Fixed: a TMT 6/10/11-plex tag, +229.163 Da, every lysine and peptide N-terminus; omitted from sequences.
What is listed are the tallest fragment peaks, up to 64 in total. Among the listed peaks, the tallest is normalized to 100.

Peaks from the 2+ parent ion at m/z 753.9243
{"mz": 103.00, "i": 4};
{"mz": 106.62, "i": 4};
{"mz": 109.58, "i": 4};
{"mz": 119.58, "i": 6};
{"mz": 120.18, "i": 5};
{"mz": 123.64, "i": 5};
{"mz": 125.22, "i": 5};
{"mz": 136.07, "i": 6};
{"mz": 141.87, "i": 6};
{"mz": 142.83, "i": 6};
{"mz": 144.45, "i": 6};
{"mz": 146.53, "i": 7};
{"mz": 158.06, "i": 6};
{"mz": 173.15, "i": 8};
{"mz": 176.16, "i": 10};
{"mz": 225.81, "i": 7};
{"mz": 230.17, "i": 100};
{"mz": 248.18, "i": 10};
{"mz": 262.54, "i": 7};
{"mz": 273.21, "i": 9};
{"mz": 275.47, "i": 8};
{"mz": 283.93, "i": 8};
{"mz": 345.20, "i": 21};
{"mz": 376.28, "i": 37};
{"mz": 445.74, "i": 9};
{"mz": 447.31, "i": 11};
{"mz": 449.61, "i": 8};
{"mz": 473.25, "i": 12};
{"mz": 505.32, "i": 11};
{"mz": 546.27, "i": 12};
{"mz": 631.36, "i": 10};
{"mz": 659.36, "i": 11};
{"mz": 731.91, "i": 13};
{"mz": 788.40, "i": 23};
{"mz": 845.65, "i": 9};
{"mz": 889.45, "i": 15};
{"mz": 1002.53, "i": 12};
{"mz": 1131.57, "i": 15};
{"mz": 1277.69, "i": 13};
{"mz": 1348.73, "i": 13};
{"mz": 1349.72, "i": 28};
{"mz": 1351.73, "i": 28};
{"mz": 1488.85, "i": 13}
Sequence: DNSLETLEK
Posterior probability: 99%
PTMs: only the fixed ones; Chemical formula: C59[13C]8H113N13[15N]2O23; Matched intensity: 48%; Bonds covered: 7 of 8; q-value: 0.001; Protein: Junction mediating and regulatory protein, p53 cofactor (JMY, A0A8C0NFE7); Protein positions: 836-844; Order taken from the database: N2-S3
Explained peaks: 230.17 is intact tag, 345.20 is b1, 376.28 is y1, 505.32 is y2, 546.27 is b3, 631.36 is a4, 659.36 is b4, 788.40 is b5, 889.45 is b6, 1002.53 is b7, 1131.57 is b8

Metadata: Sample from Canis lupus familiaris. The sample: strain: MDCK-II. Digestion of the proteins employed trypsin. Tandem mass spectra were obtained on Orbitrap Fusion Lumos.